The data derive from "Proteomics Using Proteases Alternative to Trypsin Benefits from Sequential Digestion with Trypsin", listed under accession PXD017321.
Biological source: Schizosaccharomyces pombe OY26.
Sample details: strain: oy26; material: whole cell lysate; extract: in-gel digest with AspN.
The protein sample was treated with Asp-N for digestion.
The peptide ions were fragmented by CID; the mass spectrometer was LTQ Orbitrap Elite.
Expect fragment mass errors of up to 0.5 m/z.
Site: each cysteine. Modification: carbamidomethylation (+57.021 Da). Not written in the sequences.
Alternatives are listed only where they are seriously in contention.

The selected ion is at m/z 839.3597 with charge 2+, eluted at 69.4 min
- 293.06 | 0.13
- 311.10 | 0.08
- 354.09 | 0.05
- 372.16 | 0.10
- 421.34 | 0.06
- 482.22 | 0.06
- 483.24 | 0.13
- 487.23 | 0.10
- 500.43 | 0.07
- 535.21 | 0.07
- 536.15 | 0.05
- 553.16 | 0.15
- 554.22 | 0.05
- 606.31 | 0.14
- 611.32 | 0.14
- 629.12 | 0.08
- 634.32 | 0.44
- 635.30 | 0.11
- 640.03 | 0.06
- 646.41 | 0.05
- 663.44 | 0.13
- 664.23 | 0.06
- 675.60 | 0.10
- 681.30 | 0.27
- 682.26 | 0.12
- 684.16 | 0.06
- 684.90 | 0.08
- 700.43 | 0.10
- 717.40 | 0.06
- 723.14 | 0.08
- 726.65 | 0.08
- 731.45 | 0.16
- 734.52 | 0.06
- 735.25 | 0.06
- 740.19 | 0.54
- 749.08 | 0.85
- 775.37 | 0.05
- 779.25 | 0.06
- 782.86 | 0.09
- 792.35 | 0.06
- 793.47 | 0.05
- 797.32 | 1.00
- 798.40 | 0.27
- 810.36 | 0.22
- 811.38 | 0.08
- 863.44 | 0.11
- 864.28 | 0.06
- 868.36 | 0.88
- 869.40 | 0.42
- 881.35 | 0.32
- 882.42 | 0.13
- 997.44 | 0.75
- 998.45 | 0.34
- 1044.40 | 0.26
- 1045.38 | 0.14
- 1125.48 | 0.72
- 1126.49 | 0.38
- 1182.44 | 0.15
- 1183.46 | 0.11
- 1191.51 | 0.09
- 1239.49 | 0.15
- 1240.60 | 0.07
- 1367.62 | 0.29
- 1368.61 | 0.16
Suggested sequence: DRTNFYAEQGGQEY
Confidence: 99%
Not ruled out: none close
PTMs: none; Theoretical neutral mass: 1676.7067 Da; Intensity explained: 77%; Backbone bonds with an ion: 10 of 13; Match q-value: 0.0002; Organism: Schizosaccharomyces pombe; Precursor neutral mass: 1676.705 Da; Residues the ladder does not order: D1-N4
Identified fragments:
y2-H2O: 293.06
y2: 311.10
b4: 487.23
y5-H2O: 535.21
y5: 553.16
y5 isotope: 554.22
a5: 606.31
b5: 634.32
b5 isotope: 635.30
y6: 681.30
y6 isotope: 682.26
b13^2: 749.08
b6-H2O: 779.25
y7-H2O: 792.35
b6: 797.32
b6 isotope: 798.40
y7: 810.36
y7 isotope: 811.38
b7: 868.36
b7 isotope: 869.40
y8: 881.35
y8 isotope: 882.42
b8: 997.44
b8 isotope: 998.45
y9: 1044.40
y9 isotope: 1045.38
b9: 1125.48
b9 isotope: 1126.49
b10: 1182.44
b10 isotope: 1183.46
y10: 1191.51
b11: 1239.49
b11 isotope: 1240.60
b12: 1367.62
b12 isotope: 1368.61